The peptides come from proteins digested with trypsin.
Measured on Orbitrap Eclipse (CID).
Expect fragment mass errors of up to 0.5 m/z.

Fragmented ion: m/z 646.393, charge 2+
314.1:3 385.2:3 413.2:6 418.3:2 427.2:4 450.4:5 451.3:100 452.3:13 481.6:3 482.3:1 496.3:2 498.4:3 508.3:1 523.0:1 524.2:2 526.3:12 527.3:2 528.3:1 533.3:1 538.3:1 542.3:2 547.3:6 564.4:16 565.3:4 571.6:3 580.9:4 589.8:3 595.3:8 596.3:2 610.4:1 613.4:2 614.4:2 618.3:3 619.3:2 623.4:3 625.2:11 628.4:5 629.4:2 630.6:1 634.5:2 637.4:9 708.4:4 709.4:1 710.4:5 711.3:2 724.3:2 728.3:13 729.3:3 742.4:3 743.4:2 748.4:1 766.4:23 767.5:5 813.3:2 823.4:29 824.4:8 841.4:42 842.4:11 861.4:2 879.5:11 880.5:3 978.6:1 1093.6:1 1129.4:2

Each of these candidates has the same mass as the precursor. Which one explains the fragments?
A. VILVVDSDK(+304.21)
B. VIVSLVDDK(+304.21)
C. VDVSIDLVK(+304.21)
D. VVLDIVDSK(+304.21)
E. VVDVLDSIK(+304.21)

Result: E, VVDVLDSIK(+304.21). b and y ions matched in the spectrum: 3 for A, 2 for B, 6 for C, 6 for D and 12 for E.

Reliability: near certain
Peaks accounted for:
314.1	b3
385.2	a4
413.2	b4
451.3	y1
452.3	y1 M+1
498.4	a5
526.3	b5
527.3	b5 M+1
564.4	y2
565.3	y2 M+1
623.4	b6-18
637.4	precursor-18^2
710.4	b7-18
711.3	b7-18 M+1
728.3	b7
729.3	b7 M+1
766.4	y4
767.5	y4 M+1
823.4	b8-18
824.4	b8-18 M+1
841.4	b8
842.4	b8 M+1
879.5	y5
880.5	y5 M+1